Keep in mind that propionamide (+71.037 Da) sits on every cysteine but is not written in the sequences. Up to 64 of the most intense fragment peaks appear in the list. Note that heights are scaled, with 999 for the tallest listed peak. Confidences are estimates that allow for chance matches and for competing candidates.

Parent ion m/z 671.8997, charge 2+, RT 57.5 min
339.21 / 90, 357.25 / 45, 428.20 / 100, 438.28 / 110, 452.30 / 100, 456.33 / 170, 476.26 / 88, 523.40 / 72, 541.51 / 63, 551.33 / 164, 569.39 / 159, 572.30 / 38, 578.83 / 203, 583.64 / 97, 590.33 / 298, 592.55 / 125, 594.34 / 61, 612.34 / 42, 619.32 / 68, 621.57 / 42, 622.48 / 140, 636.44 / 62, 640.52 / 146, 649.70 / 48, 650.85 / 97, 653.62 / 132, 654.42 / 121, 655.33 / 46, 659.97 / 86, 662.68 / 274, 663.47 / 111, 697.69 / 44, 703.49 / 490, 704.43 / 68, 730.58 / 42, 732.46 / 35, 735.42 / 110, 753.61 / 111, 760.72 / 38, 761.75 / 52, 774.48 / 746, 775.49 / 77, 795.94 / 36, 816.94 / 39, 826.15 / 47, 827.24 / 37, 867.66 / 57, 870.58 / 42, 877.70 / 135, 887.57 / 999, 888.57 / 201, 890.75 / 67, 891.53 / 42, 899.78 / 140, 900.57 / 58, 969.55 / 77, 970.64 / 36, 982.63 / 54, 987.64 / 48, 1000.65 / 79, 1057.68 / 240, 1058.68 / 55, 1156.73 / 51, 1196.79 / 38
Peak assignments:
mz,ion
476.26,y4
590.33,y5
703.49,y6
774.48,y7
887.57,y8
1000.65,y9
1057.68,y10
1156.73,y11
578.83,y11++
456.33,b5
569.39,b6
640.52,b7
753.61,b8
867.66,b9
1196.79,b12
572.30,y5-H2O
870.58,y8-NH3
438.28,b5-H2O
551.33,b6-H2O
541.51,a6
622.48,b7-H2O or y12++
704.43,y6 iso1
775.49,y7 iso1
888.57,y8 iso1
1058.68,y10 iso1
Peptide matches:
1) VSVGIIALNDTLK: high
Chemical formula: C60H107N15O19
Precursor error: -1.4 ppm
Order not shown by the fragments: V1-S2, D10-L12

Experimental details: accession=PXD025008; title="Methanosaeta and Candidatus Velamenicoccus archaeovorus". Sample conditions: run type: fraction series; organism: Methanosaeta and Candidatus Velamenicoccus archaeovorus (enrichment culture); material: cells; medium: methanogenic medium with limonene as carbon source; extract: 10 000 S pellet (10kS cells); fraction: gel slice 02. Digestion enzyme: trypsin. Precursors were fragmented using CID; instrument: LTQ Orbitrap Velos. The fragment scans are low resolution (about ±0.5 m/z).